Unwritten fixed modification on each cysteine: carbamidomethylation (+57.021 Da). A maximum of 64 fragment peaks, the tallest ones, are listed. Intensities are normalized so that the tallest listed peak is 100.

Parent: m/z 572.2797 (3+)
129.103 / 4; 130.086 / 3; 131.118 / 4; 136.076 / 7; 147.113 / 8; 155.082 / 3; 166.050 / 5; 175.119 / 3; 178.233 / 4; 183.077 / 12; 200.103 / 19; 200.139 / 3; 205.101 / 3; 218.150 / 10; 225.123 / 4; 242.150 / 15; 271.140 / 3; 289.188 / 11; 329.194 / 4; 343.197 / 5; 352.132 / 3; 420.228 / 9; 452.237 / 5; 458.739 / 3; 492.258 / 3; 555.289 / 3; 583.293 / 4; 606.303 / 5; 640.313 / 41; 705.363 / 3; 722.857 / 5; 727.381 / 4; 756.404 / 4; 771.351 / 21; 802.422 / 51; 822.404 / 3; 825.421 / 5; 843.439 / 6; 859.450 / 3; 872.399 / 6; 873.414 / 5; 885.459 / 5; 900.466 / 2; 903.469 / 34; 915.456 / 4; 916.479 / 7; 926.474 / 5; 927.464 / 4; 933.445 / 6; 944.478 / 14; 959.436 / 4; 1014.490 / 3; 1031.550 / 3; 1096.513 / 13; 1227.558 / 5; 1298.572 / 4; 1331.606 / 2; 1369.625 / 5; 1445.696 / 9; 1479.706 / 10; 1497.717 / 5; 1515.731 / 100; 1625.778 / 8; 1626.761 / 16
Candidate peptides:
1. AQALRDTSTMGYMAAK (99%)
Modified residues: none
Calculated monoisotopic mass: 1713.8178 Da
Precursor mass error: -0.3 ppm
Matched intensity: 59%
Precursor neutral mass: 1713.817 Da
Stretches of unproven order: R5-T7
Marked peaks:
129.103 / 4 <y1-H2O>; 130.086 / 3 <y1-NH3>; 131.118 / 4 <unknown>; 136.076 / 7 <immonium Y>; 147.113 / 8 <y1>; 155.082 / 3 <unknown>; 166.050 / 5 <unknown>; 175.119 / 3 <unknown>; 178.233 / 4 <unknown>; 183.077 / 12 <b2-NH3>; 200.103 / 19 <b2>; 200.139 / 3 <y2-H2O>; 205.101 / 3 <unknown>; 218.150 / 10 <y2>; 225.123 / 4 <unknown>; 242.150 / 15 <unknown>; 271.140 / 3 <b3>; 289.188 / 11 <y3>; 329.194 / 4 <unknown>; 343.197 / 5 <unknown>; 352.132 / 3 <int(MGY)>; 420.228 / 9 <y4>; 452.237 / 5 <unknown>; 458.739 / 3 <unknown>; 492.258 / 3 <unknown>; 555.289 / 3 <unknown>; 583.293 / 4 <y5>; 606.303 / 5 <unknown>; 640.313 / 41 <y6>; 705.363 / 3 <unknown>; 722.857 / 5 <y13^2>; 727.381 / 4 <unknown>; 756.404 / 4 <b7>; 771.351 / 21 <y7>; 802.422 / 51 <unknown>; 822.404 / 3 <y15^2>; 825.421 / 5 <b8-H2O>; 843.439 / 6 <b8>; 859.450 / 3 <unknown>; 872.399 / 6 <y8>; 873.414 / 5 <unknown>; 885.459 / 5 <unknown>; 900.466 / 2 <unknown>; 903.469 / 34 <unknown>; 915.456 / 4 <unknown>; 916.479 / 7 <unknown>; 926.474 / 5 <b9-H2O>; 927.464 / 4 <b9-NH3>; 933.445 / 6 <unknown>; 944.478 / 14 <b9>; 959.436 / 4 <y9>; 1014.490 / 3 <unknown>; 1031.550 / 3 <unknown>; 1096.513 / 13 <unknown>; 1227.558 / 5 <unknown>; 1298.572 / 4 <unknown>; 1331.606 / 2 <y12>; 1369.625 / 5 <unknown>; 1445.696 / 9 <unknown>; 1479.706 / 10 <unknown>; 1497.717 / 5 <y14-H2O>; 1515.731 / 100 <y14>; 1625.778 / 8 <y15-H2O>; 1626.761 / 16 <y15-NH3>

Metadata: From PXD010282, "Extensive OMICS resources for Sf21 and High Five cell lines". Organisms in this study: Spodoptera frugiperda and Trichoplusia ni. Sample conditions: strain: High Five; material: cells; extract: tryptic peptides, high pH reversed-phase prefractionated; method: MaxQuant Andromeda peak list, HCD FTMS. The proteins underwent trypsin digestion. Peaks come from MaxQuant's processed lists, in which most multiply charged fragments are given as 1+.